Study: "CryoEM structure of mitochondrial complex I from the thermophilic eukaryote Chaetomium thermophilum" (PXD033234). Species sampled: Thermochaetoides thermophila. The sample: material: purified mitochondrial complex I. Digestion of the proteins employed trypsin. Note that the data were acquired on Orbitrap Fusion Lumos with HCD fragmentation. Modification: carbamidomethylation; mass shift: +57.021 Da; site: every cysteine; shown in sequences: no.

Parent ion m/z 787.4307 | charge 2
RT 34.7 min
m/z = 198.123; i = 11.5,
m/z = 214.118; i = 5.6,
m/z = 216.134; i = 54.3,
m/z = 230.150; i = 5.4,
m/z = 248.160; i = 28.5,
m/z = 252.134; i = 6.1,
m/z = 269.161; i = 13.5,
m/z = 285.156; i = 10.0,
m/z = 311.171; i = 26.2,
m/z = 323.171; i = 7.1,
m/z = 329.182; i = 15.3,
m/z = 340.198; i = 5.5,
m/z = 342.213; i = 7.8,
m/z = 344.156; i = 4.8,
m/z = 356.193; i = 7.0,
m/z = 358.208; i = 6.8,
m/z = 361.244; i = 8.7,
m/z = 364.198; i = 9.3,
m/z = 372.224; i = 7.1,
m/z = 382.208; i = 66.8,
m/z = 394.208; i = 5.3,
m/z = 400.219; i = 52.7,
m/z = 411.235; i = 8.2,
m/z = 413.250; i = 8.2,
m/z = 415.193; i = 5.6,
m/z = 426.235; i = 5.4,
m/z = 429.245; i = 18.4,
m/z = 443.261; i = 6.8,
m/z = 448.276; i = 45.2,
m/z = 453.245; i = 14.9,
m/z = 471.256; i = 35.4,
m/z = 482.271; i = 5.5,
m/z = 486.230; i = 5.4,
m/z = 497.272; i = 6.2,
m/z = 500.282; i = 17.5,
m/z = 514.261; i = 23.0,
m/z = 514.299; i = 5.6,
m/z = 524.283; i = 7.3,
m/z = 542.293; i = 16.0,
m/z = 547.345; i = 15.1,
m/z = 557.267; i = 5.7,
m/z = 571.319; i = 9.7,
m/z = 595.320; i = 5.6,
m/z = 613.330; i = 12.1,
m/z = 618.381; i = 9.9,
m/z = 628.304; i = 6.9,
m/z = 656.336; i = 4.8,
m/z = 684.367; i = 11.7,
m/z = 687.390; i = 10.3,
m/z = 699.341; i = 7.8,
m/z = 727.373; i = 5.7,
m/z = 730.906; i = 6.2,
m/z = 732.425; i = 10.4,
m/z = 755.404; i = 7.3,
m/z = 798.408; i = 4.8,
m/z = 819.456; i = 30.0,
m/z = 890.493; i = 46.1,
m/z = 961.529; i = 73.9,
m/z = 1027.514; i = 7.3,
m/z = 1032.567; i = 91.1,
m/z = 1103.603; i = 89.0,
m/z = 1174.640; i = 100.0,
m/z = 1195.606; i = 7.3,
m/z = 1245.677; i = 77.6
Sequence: (+42.01)-ASKAAAAAASNAVSITK - confident
Elemental formula: C66H116N20O24
Calculated mass: 1572.8471 Da
Precursor mass error: -0.2 ppm
Explained intensity: 86%
Cleavages seen: 15 of 16
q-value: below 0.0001
Order not fixed by the main ion series: T16-K17
Marked peaks: [(248.160, "y2"), (361.244, "y3"), (448.276, "y4"), (547.345, "y5"), (618.381, "y6"), (732.425, "y7"), (819.456, "y8"), (890.493, "y9"), (961.529, "y10"), (1032.567, "y11"), (1103.603, "y12"), (1174.640, "y13"), (1245.677, "y14"), (687.390, "y15(2+)"), (730.906, "y16(2+)"), (329.182, "b3"), (400.219, "b4"), (471.256, "b5"), (542.293, "b6"), (613.330, "b7"), (684.367, "b8"), (755.404, "b9"), (1027.514, "b12"), (514.261, "b12(2+)"), (230.150, "y2-H2O"), (311.171, "b3-H2O"), (382.208, "b4-H2O"), (453.245, "b5-H2O"), (524.283, "b6-H2O"), (595.320, "b7-H2O"), (1195.606, "b14-H2O"), (372.224, "a4"), (443.261, "a5"), (514.299, "a6"), (198.123, "internal SK-H2O"), (214.118, "internal AAA"), (216.134, "internal SK"), (285.156, "internal NAV"), (342.213, "internal KAAA"), (344.156, "internal AASN"), (358.208, "internal SKAA")]